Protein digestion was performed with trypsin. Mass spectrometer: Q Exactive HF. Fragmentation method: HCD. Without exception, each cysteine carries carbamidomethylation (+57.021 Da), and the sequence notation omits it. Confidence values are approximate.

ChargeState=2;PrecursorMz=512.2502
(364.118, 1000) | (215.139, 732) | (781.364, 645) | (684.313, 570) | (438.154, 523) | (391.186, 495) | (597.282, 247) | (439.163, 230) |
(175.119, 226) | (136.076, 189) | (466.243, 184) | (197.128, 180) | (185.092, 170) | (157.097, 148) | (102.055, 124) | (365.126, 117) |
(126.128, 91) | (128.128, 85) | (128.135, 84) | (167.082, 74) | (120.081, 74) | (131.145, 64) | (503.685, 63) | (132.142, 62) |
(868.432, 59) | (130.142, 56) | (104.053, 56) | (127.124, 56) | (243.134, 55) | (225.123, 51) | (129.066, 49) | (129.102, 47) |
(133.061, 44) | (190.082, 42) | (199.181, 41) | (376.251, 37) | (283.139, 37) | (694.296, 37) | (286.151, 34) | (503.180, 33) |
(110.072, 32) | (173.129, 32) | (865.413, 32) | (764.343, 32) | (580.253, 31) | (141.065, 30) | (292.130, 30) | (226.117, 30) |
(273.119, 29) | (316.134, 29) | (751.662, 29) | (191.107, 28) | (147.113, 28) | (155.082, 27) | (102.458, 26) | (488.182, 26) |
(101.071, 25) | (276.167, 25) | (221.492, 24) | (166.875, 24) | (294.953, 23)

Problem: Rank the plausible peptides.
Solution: ELPSMYQR 99%

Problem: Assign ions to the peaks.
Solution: {"215.14": "a2", "781.36": "y6", "684.31": "y5", "391.19": "y6++", "597.28": "y4", "175.12": "y1", "136.08": "immonium Y", "466.24": "y3", "185.09": "internal PS", "157.10": "internal PS-CO", "102.06": "a1", "167.08": "internal PS-H2O", "104.05": "immonium M", "243.13": "b2", "225.12": "b2-H2O", "286.15": "y2-NH3", "764.34": "y6-NH3", "580.25": "y4-NH3", "292.13": "internal YQ", "316.13": "internal PSM", "101.07": "immonium Q"}

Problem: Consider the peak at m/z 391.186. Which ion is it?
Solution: m/z 391.186 is labelled y6++, which refers to the last 6 residues (PSMYQR), charge 2+.